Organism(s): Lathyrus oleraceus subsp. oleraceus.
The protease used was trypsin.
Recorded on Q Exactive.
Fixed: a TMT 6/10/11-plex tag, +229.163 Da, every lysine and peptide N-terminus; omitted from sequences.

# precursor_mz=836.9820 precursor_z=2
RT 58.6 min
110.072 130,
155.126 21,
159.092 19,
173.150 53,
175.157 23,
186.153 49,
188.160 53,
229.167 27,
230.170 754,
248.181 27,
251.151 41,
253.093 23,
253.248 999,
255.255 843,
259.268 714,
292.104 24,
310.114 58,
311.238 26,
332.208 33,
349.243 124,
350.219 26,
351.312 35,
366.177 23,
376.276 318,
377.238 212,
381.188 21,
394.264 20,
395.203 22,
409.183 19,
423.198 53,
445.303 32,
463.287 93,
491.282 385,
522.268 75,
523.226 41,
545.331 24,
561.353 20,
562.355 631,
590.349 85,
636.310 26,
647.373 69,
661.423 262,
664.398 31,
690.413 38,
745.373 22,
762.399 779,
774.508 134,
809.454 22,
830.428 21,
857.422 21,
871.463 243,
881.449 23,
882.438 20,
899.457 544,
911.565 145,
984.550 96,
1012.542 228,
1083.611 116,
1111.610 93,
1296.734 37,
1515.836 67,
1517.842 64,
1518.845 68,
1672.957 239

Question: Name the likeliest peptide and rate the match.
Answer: FNVGDHLVWK (prob. 99%)

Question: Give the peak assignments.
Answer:
y1	376.276
y2	562.355
y3	661.423
y4	774.508
y5	911.565
y7	1083.611
y9	1296.734
b1	377.238
b2	491.282
b3	590.349
b4	647.373
b5	762.399
b6	899.457
b7	1012.542
b8	1111.610
y2-NH3	545.331
b5-NH3	745.373
b6-H2O	881.449
b6-NH3	882.438
a1	349.243
a2	463.287
a6	871.463
a7	984.550
p	1672.957
HL internal	251.151
DH internal	253.093
GDH internal	310.114
HLV internal	350.219
DHL internal	366.177
VGDH internal	409.183
GDHL internal	423.198
H immonium	110.072
W immonium	159.092
whole tag	230.170

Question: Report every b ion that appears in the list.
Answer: b1, b2, b3, b4, b5, b6, b7 and b8.